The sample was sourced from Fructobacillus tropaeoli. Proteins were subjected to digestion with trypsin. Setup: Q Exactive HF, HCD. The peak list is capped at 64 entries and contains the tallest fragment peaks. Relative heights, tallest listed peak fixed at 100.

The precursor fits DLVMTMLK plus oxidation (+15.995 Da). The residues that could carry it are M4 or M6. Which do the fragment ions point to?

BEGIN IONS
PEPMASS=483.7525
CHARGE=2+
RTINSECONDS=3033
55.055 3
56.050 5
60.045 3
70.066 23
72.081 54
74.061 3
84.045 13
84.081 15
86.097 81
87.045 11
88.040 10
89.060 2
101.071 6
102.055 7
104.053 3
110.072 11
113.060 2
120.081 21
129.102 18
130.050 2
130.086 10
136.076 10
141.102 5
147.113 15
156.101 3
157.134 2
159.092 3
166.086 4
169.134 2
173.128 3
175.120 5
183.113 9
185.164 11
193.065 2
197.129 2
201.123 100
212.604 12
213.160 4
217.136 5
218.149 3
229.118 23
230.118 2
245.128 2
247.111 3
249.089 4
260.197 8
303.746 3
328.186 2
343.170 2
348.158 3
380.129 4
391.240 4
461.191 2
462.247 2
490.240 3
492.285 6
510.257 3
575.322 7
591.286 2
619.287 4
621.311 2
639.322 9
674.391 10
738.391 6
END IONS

The site is M4, that is, DLVM[Oxidation]TMLK. The signal assigned to y3 at 391.240 and y4 at 492.285 is compatible with M4 and not with M6.

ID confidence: 0.99
Matched peaks: 72.08 = V immonium, 74.06 = T immonium, 84.08 = K-NH3 immonium, 86.10 = L/I immonium, 88.04 = a1, 104.05 = M immonium, 129.10 = y1-H2O, 130.09 = y1-NH3, 147.11 = y1, 185.16 = LV-CO internal, 201.12 = a2, 213.16 = LV internal, 229.12 = b2, 247.11 = VM[Oxidation] internal, 249.09 = M[Oxidation]T internal, 260.20 = y2, 328.19 = b3, 348.16 = VM[Oxidation]T internal, 380.13 = M[Oxidation]TM internal, 391.24 = y3, 492.29 = y4, 575.32 = y5-CH4SO, 621.31 = y5-H2O, 639.32 = y5, 674.39 = y6-CH4SO, 738.39 = y6